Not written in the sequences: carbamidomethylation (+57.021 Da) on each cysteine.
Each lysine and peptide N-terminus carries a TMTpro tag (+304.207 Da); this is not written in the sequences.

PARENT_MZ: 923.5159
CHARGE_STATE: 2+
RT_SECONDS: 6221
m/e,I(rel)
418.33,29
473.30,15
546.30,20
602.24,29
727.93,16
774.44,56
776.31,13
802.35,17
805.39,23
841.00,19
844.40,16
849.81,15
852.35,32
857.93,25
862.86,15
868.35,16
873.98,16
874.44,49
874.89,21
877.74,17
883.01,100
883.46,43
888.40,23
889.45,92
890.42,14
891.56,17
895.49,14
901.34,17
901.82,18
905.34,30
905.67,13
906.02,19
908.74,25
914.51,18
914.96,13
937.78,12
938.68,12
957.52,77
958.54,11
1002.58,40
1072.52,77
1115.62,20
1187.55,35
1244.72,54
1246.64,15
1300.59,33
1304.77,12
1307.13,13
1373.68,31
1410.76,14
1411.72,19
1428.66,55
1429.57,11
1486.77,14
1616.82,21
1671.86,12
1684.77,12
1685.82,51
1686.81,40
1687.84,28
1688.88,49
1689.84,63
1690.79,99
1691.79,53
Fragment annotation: 418.33 b1 | 473.30 y4 | 546.30 b2 | 602.24 y5 | 774.44 b4 | 844.40 y7 | 889.45 b5 | 890.42 b5 isotope | 914.51 prec-H2O^2 | 957.52 y8 | 958.54 y8 isotope | 1002.58 b6 | 1072.52 y9 | 1115.62 b7 | 1187.55 y10 | 1244.72 b8 | 1300.59 y11 | 1373.68 b9 | 1410.76 y12-H2O | 1411.72 y12-NH3 | 1428.66 y12 | 1429.57 y12 isotope | 1486.77 b10 | 1671.86 b12
Suggested sequence: LQLDDLLEELQGR
Conf.: high, 99%
Not ruled out: n/a
Elemental formula: C74[13C]7H137N19[15N]2O27; Mass error: +0.2 ppm; Bond coverage: 11 of 12; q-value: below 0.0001; Protein: GAF:ATP-binding region, ATPase-like (KY5_7230c, A0A291QL06); Species: Streptomyces formicae; Observed mass: 1845.017 Da; Residues whose order the peaks leave open: Q11-G12

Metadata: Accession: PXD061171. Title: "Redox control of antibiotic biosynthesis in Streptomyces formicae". Source organism: Streptomyces formicae. Experimental condition: material: whole-cell biomass; medium: SFM agar; time: 5 days growth. Cleavage enzyme: trypsin. Tandem mass spectra were obtained on Orbitrap Eclipse by means of CID fragmentation. Fragment tolerance: 0.5 m/z.